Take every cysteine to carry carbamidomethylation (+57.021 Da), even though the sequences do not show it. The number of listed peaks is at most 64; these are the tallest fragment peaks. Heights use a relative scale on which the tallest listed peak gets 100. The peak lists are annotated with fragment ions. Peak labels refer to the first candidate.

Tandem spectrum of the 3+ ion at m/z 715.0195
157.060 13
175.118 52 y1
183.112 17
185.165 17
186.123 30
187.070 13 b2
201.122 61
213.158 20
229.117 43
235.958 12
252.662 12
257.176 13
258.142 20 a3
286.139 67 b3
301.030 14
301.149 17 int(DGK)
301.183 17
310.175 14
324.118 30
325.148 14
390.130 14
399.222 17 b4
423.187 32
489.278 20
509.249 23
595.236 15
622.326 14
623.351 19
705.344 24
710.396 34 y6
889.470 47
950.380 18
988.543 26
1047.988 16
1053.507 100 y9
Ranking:
* ADVIVEYDGKPMDSPTHLR (probable)
Mods: none
Error: -2.3 ppm
Bond coverage: 6 of 18

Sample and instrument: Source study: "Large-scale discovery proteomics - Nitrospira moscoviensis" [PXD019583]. The origin of the sample is Nitrospira moscoviensis. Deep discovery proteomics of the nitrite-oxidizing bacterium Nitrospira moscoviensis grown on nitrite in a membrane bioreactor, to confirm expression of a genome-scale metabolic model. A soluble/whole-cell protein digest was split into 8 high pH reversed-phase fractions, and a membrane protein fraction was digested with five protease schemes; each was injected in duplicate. Sample conditions: run type: fraction series; strain: M-1; genome: NZ_CP011801.1; material: cells; medium: NOB mineral salts medium with nitrite; setting: membrane bioreactor, steady state; extract: soluble protein fraction, high pH reversed-phase fractionated; fraction: high pH fraction 3. The peptides result from digestion with trypsin. Instrument | Q Exactive.